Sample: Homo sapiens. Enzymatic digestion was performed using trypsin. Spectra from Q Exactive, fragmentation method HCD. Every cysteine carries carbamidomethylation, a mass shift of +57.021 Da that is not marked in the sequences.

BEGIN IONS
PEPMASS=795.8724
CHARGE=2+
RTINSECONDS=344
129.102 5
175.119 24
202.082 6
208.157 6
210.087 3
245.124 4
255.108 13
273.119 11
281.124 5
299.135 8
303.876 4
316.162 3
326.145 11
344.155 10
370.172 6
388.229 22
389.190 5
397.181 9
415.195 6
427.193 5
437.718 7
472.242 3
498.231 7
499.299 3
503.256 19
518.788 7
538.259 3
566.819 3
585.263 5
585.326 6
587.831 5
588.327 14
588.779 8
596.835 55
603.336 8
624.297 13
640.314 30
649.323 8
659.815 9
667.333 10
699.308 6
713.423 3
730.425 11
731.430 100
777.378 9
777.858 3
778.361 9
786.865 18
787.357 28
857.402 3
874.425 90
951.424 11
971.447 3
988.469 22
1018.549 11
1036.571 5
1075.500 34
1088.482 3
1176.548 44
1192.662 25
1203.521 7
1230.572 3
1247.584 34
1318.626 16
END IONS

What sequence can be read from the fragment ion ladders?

The precursor appears at m/z 795.8724 with charge 2+; its neutral mass is 1589.730 Da.

The y series goes from the C-terminus, and its starting value is water plus a proton (19.018):
y1 175.119: +156.101 = R
y3 388.229: +213.110 = maybe G + R, or N + V; order not shown
y4 503.256: +115.027 = D
y5 640.314: +137.058 = H
y6 777.378: +137.064 = H
y7 874.425: +97.047 = P
y8 988.469: +114.044 = N
y9 1075.500: +87.031 = S
y10 1176.548: +101.048 = T
y11 1247.584: +71.036 = A
y12 1318.626: +71.042 = A
From the final y ion to the whole peptide (MH+): 272.11 = an unresolved gap

b series (read from the N-terminus; start 1.007, a proton):
b? 202.082: +201.075 = maybe N + S; order not shown
b? 273.119: +71.037 = A
b? 344.155: +71.036 = A
b? 415.195: +71.040 = A
b? 951.424: +536.229 = an unresolved gap
b? 1088.482: +137.058 = H
b? 1203.521: +115.039 = D
Delta (MH+ - H2O - last b): 369.21 = an unresolved gap

Combined: <201.075>AAATSNPHHD<213.110>R. These steps give only the mass of each gap.

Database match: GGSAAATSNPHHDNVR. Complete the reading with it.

201.075 = GGS (calculated 201.075)
213.110 = NV (calculated 213.111)
Calculated mass 1589.729 Da; observed 1589.730 Da.

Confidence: very high, 99%
Matched peaks:
y1	175.12
y3	388.23
y4	503.26
y5	640.31
y6	777.38
y7	874.43
y8	988.47
y9	1075.50
y9(2+)	538.26
y10	1176.55
y10(2+)	588.78
y11	1247.58
y11(2+)	624.30
y12	1318.63
y12(2+)	659.82
b3	202.08
b4	273.12
b5	344.16
b6	415.20
b11	951.42
b12	1088.48
b13	1203.52
y7-NH3	857.40
y8-NH3	971.45
y11-NH3	1230.57
b4-H2O	255.11
b5-H2O	326.15
b6-H2O	397.18
b7-H2O	498.23
b8-H2O	585.26
b9-H2O	699.31
a4	245.12
a5	316.16
p-H2O(2+)	786.87
p-NH3(2+)	787.36
int(SNP-H2O)	281.12
int(SNP)	299.14